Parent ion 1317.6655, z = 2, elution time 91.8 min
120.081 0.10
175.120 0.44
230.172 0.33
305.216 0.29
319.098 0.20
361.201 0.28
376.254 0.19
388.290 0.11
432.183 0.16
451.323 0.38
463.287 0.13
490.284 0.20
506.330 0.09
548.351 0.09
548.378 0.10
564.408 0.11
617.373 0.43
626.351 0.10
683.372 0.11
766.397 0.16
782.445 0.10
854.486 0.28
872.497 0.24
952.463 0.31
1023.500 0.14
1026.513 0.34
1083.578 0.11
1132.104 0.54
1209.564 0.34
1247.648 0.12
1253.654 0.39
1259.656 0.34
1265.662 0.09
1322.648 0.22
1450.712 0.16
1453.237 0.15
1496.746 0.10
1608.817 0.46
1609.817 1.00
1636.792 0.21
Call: [+304.2071]-ASYGVEDPEYAVTQLAQTTMR
Probability correct: 90%
Mods: a TMTpro tag on the N-terminus
Chemical formula: C108[13C]7H181N27[15N]2O39S
Theoretical neutral mass: 2633.2968 Da
Mass error: +7.5 ppm
Explained intensity: 23%
Cleavages seen: 7 of 20
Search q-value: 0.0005
Protein's organism: Mus musculus
Precursor neutral mass: 2633.316 Da
Order not fixed by the main ion series: E6-D7, P8-M20
Peak assignments: 175.120 -> y1+ | 305.216 -> tag ion | 376.254 -> b1+ | 463.287 -> b2+ | 626.351 -> b3+ | 683.372 -> b4+ | 782.445 -> b5+ | 1026.513 -> b7+ | 1608.817 -> y14+

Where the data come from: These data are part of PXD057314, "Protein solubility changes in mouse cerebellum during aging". Origin (species): Mus musculus. The study examines how protein solubility in mouse cerebellum changes with age, profiling soluble and insoluble (insolubilome) tissue fractions. Samples were pooled in one 18-plex TMT set, and each run is one basic pH reverse phase fraction of that pooled mix. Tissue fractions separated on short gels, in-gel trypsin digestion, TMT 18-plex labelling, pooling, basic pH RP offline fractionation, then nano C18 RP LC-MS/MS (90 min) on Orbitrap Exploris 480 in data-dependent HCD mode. Conditions of this sample: run type: fraction series; material: cerebellum; fraction: 64. Peptides were generated by digestion with trypsin. Run on Orbitrap Exploris 480, fragmented with HCD.